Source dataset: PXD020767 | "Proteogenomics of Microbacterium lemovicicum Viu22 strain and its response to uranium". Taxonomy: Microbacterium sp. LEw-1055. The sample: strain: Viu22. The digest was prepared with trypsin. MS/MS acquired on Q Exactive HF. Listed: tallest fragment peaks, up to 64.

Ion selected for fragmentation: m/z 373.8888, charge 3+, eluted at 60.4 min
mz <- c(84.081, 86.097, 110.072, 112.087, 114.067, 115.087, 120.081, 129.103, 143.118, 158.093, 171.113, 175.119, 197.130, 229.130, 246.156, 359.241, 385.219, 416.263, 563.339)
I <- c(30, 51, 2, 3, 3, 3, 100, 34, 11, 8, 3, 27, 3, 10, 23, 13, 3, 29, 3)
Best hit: VKITDFGIAR - confident
Modified residues: none
Calculated monoisotopic mass: 1118.6448 Da
Matched intensity: 87%
Order taken from the database: V1-D5
Assignments:
imm K-17	84.081
imm L/I	86.097
imm R-17	112.087
imm F	120.081
internal GI-28	143.118
y1-17	158.093
internal GI	171.113
y1	175.119
y2-17	229.130
y2	246.156
y3	359.241
y4	416.263
y5	563.339